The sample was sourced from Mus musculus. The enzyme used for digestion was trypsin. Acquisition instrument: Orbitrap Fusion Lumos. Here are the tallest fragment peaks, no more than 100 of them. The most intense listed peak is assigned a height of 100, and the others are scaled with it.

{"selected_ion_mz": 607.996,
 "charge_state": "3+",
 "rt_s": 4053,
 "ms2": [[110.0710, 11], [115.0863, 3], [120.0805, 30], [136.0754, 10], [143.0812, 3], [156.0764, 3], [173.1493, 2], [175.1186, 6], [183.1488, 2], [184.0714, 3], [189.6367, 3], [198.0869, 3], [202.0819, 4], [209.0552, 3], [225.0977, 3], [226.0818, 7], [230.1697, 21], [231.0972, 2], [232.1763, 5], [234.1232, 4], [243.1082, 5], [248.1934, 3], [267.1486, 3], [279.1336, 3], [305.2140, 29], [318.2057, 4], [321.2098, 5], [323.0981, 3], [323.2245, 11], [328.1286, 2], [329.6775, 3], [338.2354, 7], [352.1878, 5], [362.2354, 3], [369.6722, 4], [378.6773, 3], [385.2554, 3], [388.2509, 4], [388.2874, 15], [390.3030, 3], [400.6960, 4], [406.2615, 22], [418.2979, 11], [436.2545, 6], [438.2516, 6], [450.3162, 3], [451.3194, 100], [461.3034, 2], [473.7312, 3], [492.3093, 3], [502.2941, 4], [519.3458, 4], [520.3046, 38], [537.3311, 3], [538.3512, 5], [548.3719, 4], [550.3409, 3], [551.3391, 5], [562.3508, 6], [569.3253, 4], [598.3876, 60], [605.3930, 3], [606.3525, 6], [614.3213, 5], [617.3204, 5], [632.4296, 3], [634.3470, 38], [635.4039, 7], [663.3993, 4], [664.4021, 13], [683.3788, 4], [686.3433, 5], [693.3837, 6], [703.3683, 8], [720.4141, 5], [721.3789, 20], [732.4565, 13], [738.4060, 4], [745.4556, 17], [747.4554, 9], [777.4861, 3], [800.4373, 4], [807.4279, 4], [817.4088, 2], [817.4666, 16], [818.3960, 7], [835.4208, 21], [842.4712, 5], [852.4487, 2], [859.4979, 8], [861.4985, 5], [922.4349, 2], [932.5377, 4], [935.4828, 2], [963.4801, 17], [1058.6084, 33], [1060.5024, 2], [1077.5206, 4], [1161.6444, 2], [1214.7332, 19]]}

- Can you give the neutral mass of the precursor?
  From (m/z − 1.00728) × 3 we get 1820.966 Da.

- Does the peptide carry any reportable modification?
  Yes, it has a TMTpro tag on the N-terminus and a TMTpro tag on K10.

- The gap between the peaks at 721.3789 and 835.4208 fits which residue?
  Gap of 114.0419 observed, consistent with residue mass 114.0429 for asparagine (N).

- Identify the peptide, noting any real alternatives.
  (tmtpro)-TNNSNQNFFK(tmtpro), 0.99

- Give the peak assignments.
    451.3194 y1
  598.3876 y2
  634.3470 b3
  520.3046 b2
  120.0805 immonium F
  305.2140 tag ion
  406.2615 b1
  835.4208 b5
  721.3789 b4
  963.4801 b6
  745.4556 y3
  703.3683 b4-H2O
  859.4979 y4
  818.3960 b5-NH3
  693.3837 a4
  606.3525 a3
  243.1082 internal-NQ
  842.4712 y4-NH3
  617.3204 b3-NH3
  1077.5206 b7
  807.4279 a5
  202.0819 internal-NS
  502.2941 b2-H2O
  184.0714 internal-NS-H2O
  492.3093 a2
  935.4828 a6
  817.4088 b5-H2O
  1060.5024 b7-NH3

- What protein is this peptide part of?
  General vesicular transport factor p115 (Uso1, Q9Z1Z0), residues 242 to 251.

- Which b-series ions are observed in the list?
  b1, b2, b3, b4, b5, b6 and b7.

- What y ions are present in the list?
  y1, y2, y3 and y4.